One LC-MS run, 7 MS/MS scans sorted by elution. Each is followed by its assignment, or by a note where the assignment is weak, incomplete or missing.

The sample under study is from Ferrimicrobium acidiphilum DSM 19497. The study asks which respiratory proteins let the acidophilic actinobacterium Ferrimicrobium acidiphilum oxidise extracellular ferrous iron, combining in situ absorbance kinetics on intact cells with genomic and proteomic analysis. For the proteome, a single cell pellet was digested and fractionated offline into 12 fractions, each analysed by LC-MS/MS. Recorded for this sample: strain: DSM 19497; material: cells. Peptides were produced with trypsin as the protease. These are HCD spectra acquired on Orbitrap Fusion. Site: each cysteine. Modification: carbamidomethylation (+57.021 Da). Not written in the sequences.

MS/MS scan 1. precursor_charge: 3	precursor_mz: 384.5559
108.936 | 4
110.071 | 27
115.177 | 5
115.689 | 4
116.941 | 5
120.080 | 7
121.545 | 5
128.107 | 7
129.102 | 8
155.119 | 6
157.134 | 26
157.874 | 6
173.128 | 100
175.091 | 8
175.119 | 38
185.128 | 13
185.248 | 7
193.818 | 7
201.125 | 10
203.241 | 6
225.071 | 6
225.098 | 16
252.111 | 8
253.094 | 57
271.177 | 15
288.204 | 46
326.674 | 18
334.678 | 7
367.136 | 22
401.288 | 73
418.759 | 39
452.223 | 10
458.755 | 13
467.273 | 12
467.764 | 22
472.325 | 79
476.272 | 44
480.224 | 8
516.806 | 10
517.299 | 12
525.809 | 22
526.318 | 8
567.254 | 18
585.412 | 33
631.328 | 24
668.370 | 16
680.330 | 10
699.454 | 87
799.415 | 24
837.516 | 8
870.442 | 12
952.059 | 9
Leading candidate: TVDHNLALLR
Chance of being right: 0.99
Peaks accounted for:
- 175.119: y1
- 288.204: y2
- 401.288: y3
- 472.325: y4
- 585.412: y5
- 699.454: y6
- 418.759: y7²⁺
- 476.272: y8²⁺
- 525.809: y9²⁺
- 201.125: b2
- 567.254: b5
- 271.177: y2-NH3
- 467.273: y8-H2O²⁺
- 467.764: y8-NH3²⁺
- 516.806: y9-H2O²⁺
- 517.299: y9-NH3²⁺
- 173.128: a2
- 157.134: int(LA-CO)
- 185.128: int(LA)
- 225.098: int(DH-CO)
- 252.111: int(HN)
- 253.094: int(DH)
- 367.136: int(DHN)
- 480.224: int(DHNL)
- 110.071: Imm-H

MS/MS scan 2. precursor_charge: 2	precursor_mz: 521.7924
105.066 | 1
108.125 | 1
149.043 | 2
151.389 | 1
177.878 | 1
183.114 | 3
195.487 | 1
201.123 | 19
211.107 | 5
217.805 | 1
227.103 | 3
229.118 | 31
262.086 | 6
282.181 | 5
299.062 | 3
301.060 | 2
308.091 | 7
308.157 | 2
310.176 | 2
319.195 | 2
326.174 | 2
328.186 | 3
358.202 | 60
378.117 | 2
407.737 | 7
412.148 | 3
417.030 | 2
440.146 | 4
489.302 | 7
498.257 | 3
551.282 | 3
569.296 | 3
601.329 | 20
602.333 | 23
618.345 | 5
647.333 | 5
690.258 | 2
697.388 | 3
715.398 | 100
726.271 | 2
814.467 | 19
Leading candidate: EVVPEGLTAK
Chance of being right: 0.99
Peaks accounted for:
- 319.195: y3
- 489.302: y5
- 618.345: y6
- 715.398: y7
- 358.202: y7²⁺
- 814.467: y8
- 407.737: y8²⁺
- 229.118: b2
- 328.186: b3
- 697.388: y7-H2O
- 211.107: b2-H2O
- 310.176: b3-H2O
- 201.123: a2
- 227.103: int(PE)
- 498.257: int(PEGLT)
- 569.296: int(PEGLTA)

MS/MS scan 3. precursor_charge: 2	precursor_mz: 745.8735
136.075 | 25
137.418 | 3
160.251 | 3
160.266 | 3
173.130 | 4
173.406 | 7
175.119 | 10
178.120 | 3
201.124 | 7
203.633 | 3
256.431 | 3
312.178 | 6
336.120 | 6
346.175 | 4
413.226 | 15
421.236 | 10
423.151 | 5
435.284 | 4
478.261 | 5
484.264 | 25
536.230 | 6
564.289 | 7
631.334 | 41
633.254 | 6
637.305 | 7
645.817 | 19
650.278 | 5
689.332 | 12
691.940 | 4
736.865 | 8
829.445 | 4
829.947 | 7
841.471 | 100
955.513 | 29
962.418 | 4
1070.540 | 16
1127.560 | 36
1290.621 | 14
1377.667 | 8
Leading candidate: LSYGDNPIFATHR
Chance of being right: 0.99
Peaks accounted for:
- 175.119: y1
- 312.178: y2
- 413.226: y3
- 484.264: y4
- 631.334: y5
- 841.471: y7
- 421.236: y7²⁺
- 955.513: y8
- 478.261: y8²⁺
- 1070.540: y9
- 1127.560: y10
- 564.289: y10²⁺
- 1290.621: y11
- 645.817: y11²⁺
- 1377.667: y12
- 689.332: y12²⁺
- 201.124: b2
- 536.230: b5
- 650.278: b6
- 637.305: y11-NH3²⁺
- 346.175: b3-H2O
- 633.254: b6-NH3
- 173.130: a2
- 736.865: p-H2O²⁺
- 336.120: int(YGD)
- 423.151: int(SYGD)
- 136.075: Imm-Y

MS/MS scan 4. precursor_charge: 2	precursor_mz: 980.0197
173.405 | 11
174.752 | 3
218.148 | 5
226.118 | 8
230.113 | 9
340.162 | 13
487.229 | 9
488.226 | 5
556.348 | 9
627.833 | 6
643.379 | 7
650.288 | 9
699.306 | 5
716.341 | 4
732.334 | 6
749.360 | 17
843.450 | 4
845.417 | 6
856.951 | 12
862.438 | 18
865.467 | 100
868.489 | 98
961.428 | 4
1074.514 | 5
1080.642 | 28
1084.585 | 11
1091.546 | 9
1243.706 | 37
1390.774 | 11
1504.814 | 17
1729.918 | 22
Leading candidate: TQPQNFYVLPQSPQIAK
Chance of being right: 0.99
Peaks accounted for:
- 218.148: y2
- 556.348: y5
- 643.379: y6
- 868.489: y8
- 1080.642: y10
- 1243.706: y11
- 1390.774: y12
- 1504.814: y13
- 1729.918: y15
- 865.467: y15²⁺
- 230.113: b2
- 716.341: b6
- 1091.546: b9
- 856.951: y15-NH3²⁺
- 699.306: b6-NH3
- 226.118: int(QP)
- 340.162: int(PQN)
- 487.229: int(PQNF)
- 749.360: int(PQNFYV)

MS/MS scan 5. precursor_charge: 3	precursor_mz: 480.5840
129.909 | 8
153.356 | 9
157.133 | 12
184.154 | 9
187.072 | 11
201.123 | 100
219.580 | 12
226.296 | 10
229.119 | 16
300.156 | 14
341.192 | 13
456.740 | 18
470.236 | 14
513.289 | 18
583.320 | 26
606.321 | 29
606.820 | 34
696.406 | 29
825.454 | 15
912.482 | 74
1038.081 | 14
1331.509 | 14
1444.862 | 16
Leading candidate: DEIVALISEEHGK
Chance of being right: 0.80
Other possibilities: DIEVALISEEHGK [0.10]
Peaks accounted for for the leading candidate:
- 341.192: y3
- 470.236: y4
- 912.482: y8
- 456.740: y8²⁺

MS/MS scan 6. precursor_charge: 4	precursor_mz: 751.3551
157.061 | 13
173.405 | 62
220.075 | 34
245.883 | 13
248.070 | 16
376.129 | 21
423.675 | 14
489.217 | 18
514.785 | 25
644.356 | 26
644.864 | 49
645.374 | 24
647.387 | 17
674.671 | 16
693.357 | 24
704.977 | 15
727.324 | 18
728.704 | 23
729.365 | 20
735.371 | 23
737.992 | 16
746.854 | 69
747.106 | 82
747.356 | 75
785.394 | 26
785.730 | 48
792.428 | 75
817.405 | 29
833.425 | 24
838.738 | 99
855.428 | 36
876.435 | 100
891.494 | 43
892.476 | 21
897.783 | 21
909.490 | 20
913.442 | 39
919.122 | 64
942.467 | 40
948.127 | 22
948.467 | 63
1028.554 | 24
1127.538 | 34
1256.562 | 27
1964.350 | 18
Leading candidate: CSQLCGLYHADM[Oxidation]LFYVHVVSPSQFK
Chance of being right: 0.90
Peaks accounted for:
- 693.357: y6
- 792.428: y7
- 891.494: y8
- 1028.554: y9
- 514.785: y9²⁺
- 942.467: y16²⁺
- 785.394: y20³⁺
- 838.738: y21³⁺
- 876.435: y22³⁺
- 919.122: y23³⁺
- 948.127: y24³⁺
- 248.070: b2
- 376.129: b3
- 489.217: b4
- 220.075: a2
- 746.854: p-H2O⁴⁺
- 747.106: p-NH3⁴⁺
- 747.356: p-NH3⁴⁺ M+1
- 785.730: y20³⁺ M+1
- 948.467: y24³⁺ M+1

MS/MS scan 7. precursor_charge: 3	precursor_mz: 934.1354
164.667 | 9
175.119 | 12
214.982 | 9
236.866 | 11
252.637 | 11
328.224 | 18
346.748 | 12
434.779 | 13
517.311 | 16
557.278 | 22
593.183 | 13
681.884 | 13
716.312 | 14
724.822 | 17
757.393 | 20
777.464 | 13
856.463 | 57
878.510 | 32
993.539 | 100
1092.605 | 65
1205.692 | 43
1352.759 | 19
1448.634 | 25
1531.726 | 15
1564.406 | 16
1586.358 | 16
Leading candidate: APGTMVSIVSNDM[Oxidation]EFLVDTFLQTIR
Chance of being right: 0.90
Peaks accounted for:
- 175.119: y1
- 517.311: y4
- 777.464: y6
- 878.510: y7
- 993.539: y8
- 1092.605: y9
- 1205.692: y10
- 1352.759: y11
- 557.278: b6
- 757.393: b8
- 856.463: b9
- 1448.634: b14